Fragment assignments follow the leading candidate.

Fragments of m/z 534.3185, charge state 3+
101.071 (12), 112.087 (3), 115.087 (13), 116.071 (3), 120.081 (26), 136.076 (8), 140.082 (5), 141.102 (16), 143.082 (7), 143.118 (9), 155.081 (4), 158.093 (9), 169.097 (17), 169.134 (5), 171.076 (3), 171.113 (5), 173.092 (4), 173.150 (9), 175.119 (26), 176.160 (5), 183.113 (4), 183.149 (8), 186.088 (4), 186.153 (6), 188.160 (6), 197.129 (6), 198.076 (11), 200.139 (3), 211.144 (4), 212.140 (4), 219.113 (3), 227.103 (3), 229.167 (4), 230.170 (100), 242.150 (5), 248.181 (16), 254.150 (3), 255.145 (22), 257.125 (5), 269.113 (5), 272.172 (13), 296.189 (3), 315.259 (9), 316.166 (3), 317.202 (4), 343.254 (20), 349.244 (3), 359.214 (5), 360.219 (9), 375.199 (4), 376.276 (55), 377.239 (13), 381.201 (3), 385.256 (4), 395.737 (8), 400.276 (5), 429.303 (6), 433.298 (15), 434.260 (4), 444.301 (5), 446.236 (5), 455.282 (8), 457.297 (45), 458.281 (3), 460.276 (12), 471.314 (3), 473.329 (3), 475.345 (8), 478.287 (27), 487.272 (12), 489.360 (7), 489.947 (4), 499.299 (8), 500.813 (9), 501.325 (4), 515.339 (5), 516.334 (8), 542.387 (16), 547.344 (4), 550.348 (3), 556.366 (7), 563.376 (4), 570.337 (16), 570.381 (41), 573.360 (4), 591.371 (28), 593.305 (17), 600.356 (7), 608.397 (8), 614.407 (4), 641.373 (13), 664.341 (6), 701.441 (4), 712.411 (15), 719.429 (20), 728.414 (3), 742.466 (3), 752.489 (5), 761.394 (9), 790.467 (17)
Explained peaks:
y1 +R: 175.119
y2 +P: 272.172
y3 +L: 385.256
y4 +N: 499.299
y5 +A: 570.337
y6 +A: 641.373
y7 +A: 712.411
b1 +[+229.1629]-F: 377.239
b2 +T: 478.287
b3 +L: 591.371
b4 +Q: 719.429
b5 +A: 790.467
y1-NH3: 158.093
y2-NH3: 255.145
b2-H2O: 460.276
b3-H2O: 573.360
a1: 349.244
a3: 563.376
internal AVA: 242.150
internal AAN: 257.125
immonium Q: 101.071
immonium R-NH3: 112.087
immonium F: 120.081
intact tag: 230.170
Sequences that fit:
  [+229.1629]-FTLQAVAAANLPR (high, 99%)
Modifications: a TMT 6/10/11-plex tag on the N-terminus; Molecular formula: C70[13C]4H122N19[15N]O19; Explained intensity: 39%; Backbone bonds with an ion: 12 of 12; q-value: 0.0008; Observed mass: 1599.934 Da; Order taken from the database: none

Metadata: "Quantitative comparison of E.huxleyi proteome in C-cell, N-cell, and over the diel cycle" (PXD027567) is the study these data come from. Source organism: Emiliania huxleyi. The proteins underwent trypsin digestion. Fragmentation by HCD; spectra measured on Q Exactive HF.